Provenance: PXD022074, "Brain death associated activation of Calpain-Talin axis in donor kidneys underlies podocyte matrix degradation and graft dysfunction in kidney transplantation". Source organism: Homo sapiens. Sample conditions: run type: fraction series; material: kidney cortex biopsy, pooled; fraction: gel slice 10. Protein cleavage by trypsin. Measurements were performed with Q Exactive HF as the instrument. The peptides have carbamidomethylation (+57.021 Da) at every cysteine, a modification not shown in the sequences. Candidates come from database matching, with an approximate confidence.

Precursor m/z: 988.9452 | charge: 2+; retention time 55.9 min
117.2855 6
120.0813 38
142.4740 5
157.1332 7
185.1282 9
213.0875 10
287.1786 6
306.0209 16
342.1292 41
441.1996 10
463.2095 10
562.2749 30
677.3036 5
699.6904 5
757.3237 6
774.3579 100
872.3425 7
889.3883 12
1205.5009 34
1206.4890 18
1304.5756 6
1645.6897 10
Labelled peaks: 463.2095: y3 | 562.2749: y4 | 677.3036: y5 | 774.3579: y6 | 889.3883: y7 | 1205.5009: y10 | 1304.5756: y11 | 1645.6897: y14 | 185.1282: b2 | 757.3237: y6-NH3 | 872.3425: y7-NH3 | 157.1332: a2 | 213.0875: internal PD | 342.1292: internal PDE | 441.1996: internal PDEV | 120.0813: imm. F
Candidate peptides:
  ALFPDEVGCVDPDVCQR: 0.99
Elemental formula: C83H129N23O29S2
Intensity explained: 86%
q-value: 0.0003
Stretches of unproven order: A1-L2, P4-E6, G8-V10, C15-R17